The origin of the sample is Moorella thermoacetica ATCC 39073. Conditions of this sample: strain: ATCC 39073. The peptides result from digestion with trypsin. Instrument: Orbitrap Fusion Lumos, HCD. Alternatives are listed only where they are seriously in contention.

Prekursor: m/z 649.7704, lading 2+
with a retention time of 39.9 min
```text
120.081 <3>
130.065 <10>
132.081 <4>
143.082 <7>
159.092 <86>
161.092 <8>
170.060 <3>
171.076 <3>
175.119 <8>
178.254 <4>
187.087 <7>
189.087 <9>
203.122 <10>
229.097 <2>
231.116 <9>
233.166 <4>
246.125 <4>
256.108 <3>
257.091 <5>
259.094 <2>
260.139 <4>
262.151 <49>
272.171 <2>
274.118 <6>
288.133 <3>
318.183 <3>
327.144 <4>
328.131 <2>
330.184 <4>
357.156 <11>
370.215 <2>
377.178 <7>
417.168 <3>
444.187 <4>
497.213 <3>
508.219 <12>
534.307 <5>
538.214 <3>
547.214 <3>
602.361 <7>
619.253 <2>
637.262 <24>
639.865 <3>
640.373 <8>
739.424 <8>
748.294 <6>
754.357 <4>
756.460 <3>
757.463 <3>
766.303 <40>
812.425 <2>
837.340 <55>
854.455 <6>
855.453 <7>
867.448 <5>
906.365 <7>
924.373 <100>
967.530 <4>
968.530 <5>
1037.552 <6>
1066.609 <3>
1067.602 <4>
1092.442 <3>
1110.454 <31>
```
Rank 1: STWSAEEMDSR
How sure: very strong, 99%
PTMs: none
Formula: C52H79N15O22S
Error: +1.4 ppm
Intensity explained: 74%
Cleavages seen: 9 of 10
Protein's organism: Moorella thermoacetica
Precursor neutral mass: 1297.526 Da
Cleavage: one end was not made by the enzyme
Residues the ladder does not order: S1-T2
Explained peaks: y8 924.373, W immonium 159.092, y7 837.340, y2 262.151, y6 766.303, y9 1110.454, y5 637.262, y4 508.219, b3-H2O 357.156, b2 189.087, a2 161.092, y1 175.119, y8-H2O 906.365, y3 377.178, y6-H2O 748.294, internal WS 274.118, internal TW-CO 260.139, b4-H2O 444.187, internal WS-CO 246.125, internal TW 288.133, b2-H2O 171.076, y9-H2O 1092.442, y9-NH3^2 547.214, internal WS-H2O 256.108, internal EE 259.094, y5-H2O 619.253